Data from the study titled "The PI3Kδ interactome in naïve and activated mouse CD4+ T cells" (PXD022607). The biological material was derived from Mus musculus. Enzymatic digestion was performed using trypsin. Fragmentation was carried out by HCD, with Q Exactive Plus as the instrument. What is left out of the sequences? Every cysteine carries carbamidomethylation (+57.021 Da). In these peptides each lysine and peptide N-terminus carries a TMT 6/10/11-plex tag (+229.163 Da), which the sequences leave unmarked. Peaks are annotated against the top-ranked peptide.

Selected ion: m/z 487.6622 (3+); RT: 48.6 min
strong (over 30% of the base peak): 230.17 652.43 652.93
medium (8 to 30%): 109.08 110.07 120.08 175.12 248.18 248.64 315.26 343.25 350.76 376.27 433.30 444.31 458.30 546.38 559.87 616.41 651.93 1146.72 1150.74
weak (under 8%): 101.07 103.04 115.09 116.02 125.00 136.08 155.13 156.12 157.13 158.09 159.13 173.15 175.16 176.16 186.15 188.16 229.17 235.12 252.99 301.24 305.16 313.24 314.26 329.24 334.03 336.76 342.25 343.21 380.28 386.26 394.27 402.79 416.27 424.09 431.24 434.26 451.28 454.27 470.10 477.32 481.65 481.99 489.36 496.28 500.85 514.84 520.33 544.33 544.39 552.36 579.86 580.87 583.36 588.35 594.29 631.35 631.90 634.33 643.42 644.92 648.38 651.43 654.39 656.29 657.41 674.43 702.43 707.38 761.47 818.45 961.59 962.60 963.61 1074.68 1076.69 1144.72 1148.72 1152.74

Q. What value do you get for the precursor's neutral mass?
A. The neutral mass is 1459.965 Da, from (m/z − 1.00728) × 3.

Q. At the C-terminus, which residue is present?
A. Lysine, written K.

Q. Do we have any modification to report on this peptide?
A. No modification to report.

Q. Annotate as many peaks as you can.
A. y1+ +K at 376.27; y2+ +G at 433.30; y3+ +L at 546.38; y4+ +Q at 674.43; y5+ +S at 761.47; y6++ +K at 559.87; b1+ +I at 343.25; b2++ +K at 350.76; b3++ +S at 394.27; b4++ +Q at 458.30; b5++ +L at 514.84; y2-NH3+ at 416.27; y4-NH3+ at 657.41; a1+ at 315.26; parent-H2O+++ at 481.65; parent-NH3+++ at 481.99; imm Q at 101.07; tag ion at 230.17

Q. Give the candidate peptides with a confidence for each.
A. IKSQLGK (very high)

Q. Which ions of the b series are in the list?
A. b1, b2, b3, b4 and b5.